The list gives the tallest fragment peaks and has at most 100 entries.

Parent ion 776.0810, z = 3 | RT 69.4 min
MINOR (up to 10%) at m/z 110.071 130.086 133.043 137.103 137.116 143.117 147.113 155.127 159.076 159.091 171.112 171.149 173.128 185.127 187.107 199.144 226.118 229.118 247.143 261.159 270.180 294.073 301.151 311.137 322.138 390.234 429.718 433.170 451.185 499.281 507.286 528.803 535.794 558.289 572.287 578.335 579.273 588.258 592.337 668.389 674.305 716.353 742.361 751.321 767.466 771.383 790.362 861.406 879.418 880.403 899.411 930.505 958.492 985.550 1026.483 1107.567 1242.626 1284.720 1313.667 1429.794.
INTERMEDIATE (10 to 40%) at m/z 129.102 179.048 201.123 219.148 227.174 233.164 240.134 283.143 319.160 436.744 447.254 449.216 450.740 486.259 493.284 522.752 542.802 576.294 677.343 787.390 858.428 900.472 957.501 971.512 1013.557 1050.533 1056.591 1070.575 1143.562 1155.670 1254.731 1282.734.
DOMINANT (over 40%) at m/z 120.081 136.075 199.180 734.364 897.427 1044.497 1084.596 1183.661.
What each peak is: 147.113 = y1 +K | 319.160 = y2 +D[Carbamidomethyl] | 447.254 = y3 +K | 576.294 = y4 +E | 677.343 = y5 +T | 734.364 = y6 +G | 897.427 = y7 +Y | 449.216 = y7²⁺ | 1044.497 = y8 +F | 522.752 = y8²⁺ | 1143.562 = y9 +V | 572.287 = y9²⁺ | 1242.626 = y10 +V | 1313.667 = y11 +A | 1050.533 = y18²⁺ | 227.174 = b2 +II | 787.390 = b7 | 900.472 = b8 +L | 450.740 = b8²⁺ | 1013.557 = b9 +L | 507.286 = b9²⁺ | 1084.596 = b10 +A | 542.802 = b10²⁺ | 1183.661 = b11 +V | 592.337 = b11²⁺ | 1282.734 = b12 +V | 1429.794 = b13 +F | 129.102 = y1-H2O | 130.086 = y1-NH3 | 301.151 = y2-H2O | 558.289 = y4-H2O | 716.353 = y6-H2O | 879.418 = y7-H2O | 880.403 = y7-NH3 | 1026.483 = y8-H2O | 199.180 = a2 | 1155.670 = a11 | 1254.731 = a12 | 143.117 = internal-AV-CO | 159.076 = internal-GT | 171.112 = internal-AV | 171.149 = internal-VV-CO | 173.128 = internal-IS-CO | 185.127 = internal-LA | 199.144 = internal-VV | 201.123 = internal-IS | 219.148 = internal-VF-CO | 229.118 = internal-DL | 247.143 = internal-VF | 270.180 = internal-AVV | 283.143 = internal-FY-CO | 311.137 = internal-FY | 322.138 = internal-YGT | 120.081 = immonium F | 136.075 = immonium Y
Proposed peptide: IISSDRDLLAVVFYGTEKD[Carbamidomethyl]K
Chance of being right: 75%

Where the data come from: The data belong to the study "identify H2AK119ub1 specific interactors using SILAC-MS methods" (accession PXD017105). Sample: Homo sapiens. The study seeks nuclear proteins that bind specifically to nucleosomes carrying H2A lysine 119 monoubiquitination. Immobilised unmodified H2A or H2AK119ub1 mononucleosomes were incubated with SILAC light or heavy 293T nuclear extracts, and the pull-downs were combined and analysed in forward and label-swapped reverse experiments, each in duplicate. Sample details: strain: HEK293T; material: nuclear extract pull-down; extract: mononucleosome pull-down, in-gel digest; bait: H2AK119ub1 mononucleosome and unmodified H2A mononucleosome mixed. enzyme=trypsin. Instrument = Q Exactive; fragmentation = HCD.